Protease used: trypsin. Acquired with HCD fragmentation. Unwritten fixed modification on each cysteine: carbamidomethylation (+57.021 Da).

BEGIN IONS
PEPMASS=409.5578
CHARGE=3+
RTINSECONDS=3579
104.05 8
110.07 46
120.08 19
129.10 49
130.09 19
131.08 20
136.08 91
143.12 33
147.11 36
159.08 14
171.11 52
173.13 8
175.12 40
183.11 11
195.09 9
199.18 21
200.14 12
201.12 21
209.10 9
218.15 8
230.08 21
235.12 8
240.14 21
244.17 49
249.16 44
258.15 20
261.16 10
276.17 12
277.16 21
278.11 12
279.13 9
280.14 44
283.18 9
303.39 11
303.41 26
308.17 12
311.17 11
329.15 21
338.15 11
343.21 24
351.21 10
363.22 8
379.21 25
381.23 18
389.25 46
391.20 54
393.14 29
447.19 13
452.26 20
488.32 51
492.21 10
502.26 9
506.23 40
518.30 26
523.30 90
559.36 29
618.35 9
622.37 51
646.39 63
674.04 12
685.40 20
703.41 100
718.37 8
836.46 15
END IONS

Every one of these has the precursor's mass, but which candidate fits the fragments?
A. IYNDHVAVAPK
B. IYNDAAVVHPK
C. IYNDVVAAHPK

IYNDVVAAHPK, listed as C.

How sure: 0.99
Explained peaks: {"Y immonium": 136.08, "y5": 523.30, "b3": 391.20, "y6": 622.37, "y2": 244.17, "y1-H2O": 129.10, "H immonium": 110.07, "internal-AAH": 280.14, "a2": 249.16, "b4": 506.23, "y1": 147.11, "internal-YND": 393.14, "internal-VAAH": 379.21, "internal-NDV": 329.15, "b2": 277.16, "y4": 452.26, "y1-NH3": 130.09, "y3": 381.23, "y8": 836.46, "internal-YNDV": 492.21, "y3-H2O": 363.22}
Looks chimeric with: LGSAVITR, 2+, precursor 408.75. Ions: b2 171.11, y1 175.12, b3 258.15, y2 276.17, y3 389.25, y4 488.32, y5 559.36, y6 646.39, y7 703.41